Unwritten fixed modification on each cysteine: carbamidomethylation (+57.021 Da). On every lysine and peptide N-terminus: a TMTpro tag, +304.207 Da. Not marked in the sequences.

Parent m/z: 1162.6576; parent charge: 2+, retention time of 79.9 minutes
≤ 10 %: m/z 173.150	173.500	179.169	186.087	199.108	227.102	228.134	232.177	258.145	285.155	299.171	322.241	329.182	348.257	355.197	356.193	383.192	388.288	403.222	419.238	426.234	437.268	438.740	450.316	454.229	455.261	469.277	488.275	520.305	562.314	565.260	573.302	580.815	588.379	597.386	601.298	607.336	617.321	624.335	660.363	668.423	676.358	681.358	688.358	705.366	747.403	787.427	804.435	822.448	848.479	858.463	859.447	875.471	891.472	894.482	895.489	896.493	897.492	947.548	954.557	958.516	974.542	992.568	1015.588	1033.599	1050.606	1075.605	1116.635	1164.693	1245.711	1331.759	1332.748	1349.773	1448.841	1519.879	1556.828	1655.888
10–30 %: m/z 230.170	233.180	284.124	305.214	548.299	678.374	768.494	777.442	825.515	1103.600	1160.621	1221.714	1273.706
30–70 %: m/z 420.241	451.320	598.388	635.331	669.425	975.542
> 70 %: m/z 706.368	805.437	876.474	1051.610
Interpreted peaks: 451.32 -> y1 +K, 598.39 -> y2 +F, 669.43 -> y3 +A, 768.49 -> y4 +V, 825.52 -> y5 +G, 954.56 -> y6 +E, 1051.61 -> y7 +P, 1164.69 -> y8 +L, 1221.71 -> y9 +G, 1349.77 -> y10 +Q, 1448.84 -> y11 +V, 1519.88 -> y12 +A, 420.24 -> b1 +D, 548.30 -> b2 +Q, 635.33 -> b3 +S, 706.37 -> b4 +A, 805.44 -> b5 +V, 876.47 -> b6 +A, 975.54 -> b7 +V, 1103.60 -> b8 +Q, 1160.62 -> b9 +G, 1273.71 -> b10 +L, 1556.83 -> b13 +PEG, 1655.89 -> b14 +V, 1033.60 -> y7-H2O, 1331.76 -> y10-H2O, 1332.75 -> y10-NH3, 617.32 -> b3-H2O, 688.36 -> b4-H2O, 787.43 -> b5-H2O, 858.46 -> b6-H2O, 859.45 -> b6-NH3, 958.52 -> b7-NH3, 520.31 -> a2, 607.34 -> a3, 678.37 -> a4, 777.44 -> a5, 848.48 -> a6, 947.55 -> a7, 1075.61 -> a8, 1245.71 -> a10, 186.09 -> QG internal, 199.11 -> PE-CO internal, 227.10 -> PE internal, 228.13 -> VQ internal, 258.15 -> SAV internal, 284.12 -> PEG internal, 285.16 -> VQG internal, 299.17 -> AVQ internal, 329.18 -> SAVA internal, 356.19 -> AVQG internal, 383.19 -> PEGV internal, 454.23 -> PEGVA internal, 601.30 -> PEGVAF internal, 305.21 -> tag ion
Match: DQSAVAVQGLPEGVAFK
Certainty: 0.99
Precursor error: -1.1 ppm
Share of listed intensity explained: 86%
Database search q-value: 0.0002
Protein: General transcription factor II-I (Gtf2i, Q5U2Y1)
Order not shown by the fragments: none

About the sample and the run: Sample source (organism): Rattus norvegicus. Proteins were subjected to digestion with trypsin. Fragmentation: HCD; instrument: Orbitrap Fusion.